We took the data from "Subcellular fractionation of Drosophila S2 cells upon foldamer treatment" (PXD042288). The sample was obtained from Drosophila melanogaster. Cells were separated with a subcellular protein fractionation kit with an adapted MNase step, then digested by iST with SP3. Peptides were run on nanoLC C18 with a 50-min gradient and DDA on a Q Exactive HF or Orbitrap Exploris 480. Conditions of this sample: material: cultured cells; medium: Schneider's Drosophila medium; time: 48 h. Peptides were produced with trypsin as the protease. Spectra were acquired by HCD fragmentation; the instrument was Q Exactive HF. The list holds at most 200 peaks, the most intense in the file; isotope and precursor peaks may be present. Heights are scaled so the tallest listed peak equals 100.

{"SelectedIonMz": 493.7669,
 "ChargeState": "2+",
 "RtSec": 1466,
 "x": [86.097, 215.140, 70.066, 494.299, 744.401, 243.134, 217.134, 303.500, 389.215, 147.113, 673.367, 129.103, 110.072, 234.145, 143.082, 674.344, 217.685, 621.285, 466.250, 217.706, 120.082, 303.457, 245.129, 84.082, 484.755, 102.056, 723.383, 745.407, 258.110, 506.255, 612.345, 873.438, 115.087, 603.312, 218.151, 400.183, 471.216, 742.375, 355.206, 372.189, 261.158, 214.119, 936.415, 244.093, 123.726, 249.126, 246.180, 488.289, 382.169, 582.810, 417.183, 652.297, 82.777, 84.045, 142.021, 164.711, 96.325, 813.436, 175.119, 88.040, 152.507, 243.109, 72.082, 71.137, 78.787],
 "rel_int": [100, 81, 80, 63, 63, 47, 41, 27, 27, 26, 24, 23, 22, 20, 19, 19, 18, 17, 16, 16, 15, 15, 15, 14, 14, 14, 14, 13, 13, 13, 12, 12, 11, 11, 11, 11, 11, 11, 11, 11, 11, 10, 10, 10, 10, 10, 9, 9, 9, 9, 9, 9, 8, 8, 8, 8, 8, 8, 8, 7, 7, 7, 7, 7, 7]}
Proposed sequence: LEAANVNQK, high
Monoisotopic mass: 985.5193 Da
Intensity explained: 39%
Cleavages seen: 5 of 8
From protein: Nuclear cap-binding protein subunit 1 (Cbp80, Q7K4N3)
Position in protein: 709-717
Organism: Drosophila melanogaster
Neutral mass: 985.519 Da
Fragment assignments: 72.082 (immonium V), 84.045 (immonium E-H2O), 84.082 (immonium K-NH3), 86.097 (immonium L/I), 102.056 (immonium E), 129.103 (y1-H2O), 147.113 (y1), 215.140 (a2), 243.134 (b2), 372.189 (y3-NH3), 389.215 (y3), 673.367 (y6), 744.401 (y7), 745.407 (y7 isotope), 873.438 (y8)
Probable second peptide in the scan: AAAADAAGDAADNGTSK, charge 3, m/z 492.89; its peaks: 143.082 (b2), 214.119 (b3), 234.145 (y2), 400.183 (b5), 506.255 (y5), 621.285 (y6)